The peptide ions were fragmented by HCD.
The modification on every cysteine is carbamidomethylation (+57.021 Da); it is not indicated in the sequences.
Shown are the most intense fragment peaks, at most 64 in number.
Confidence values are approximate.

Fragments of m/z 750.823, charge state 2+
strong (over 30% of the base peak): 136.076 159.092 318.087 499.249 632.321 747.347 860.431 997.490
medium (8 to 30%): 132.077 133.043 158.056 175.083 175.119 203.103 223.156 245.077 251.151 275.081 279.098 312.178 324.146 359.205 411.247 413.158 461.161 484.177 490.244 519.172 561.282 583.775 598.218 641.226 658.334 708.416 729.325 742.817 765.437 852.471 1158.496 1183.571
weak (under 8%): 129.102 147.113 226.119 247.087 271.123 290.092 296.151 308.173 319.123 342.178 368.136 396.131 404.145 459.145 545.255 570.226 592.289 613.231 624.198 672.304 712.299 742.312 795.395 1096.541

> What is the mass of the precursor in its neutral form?
M = (m/z − 1.00728) × 2 = 1499.631 Da.

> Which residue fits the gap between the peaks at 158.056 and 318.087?
Observed 160.031, residue mass 160.031, matched to cysteine (C) with carbamidomethylation.

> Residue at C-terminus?
The residue is serine (S).

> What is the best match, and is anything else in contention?
1) (+43.01)-NCWHLDAAMRPS (highly likely, 90%)

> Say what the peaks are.
imm(C(cam))	133.043
b(1)	158.056
imm(W)	159.092
y(2)	203.103
int. HL-CO	223.156
int. HL	251.151
a(2)	290.092
int. WH-CO	296.151
b(2)	318.087
int. WH	324.146
y(3)-NH3	342.178
y(3)	359.205
int. CWH	484.177
y(4)	490.244
y(9)²⁺	499.249
y(5)	561.282
y(10)-NH3²⁺	583.775
y(10)²⁺	592.289
a(4)	613.231
b(4)-NH3	624.198
y(6)	632.321
b(4)	641.226
y(11)²⁺	672.304
precursor-NH3²⁺	742.312
y(7)	747.347
y(8)	860.431
y(9)	997.490
y(10)	1183.571

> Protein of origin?
Tyrosine-protein kinase CSK (CSK, P41240), residues 421 to 432.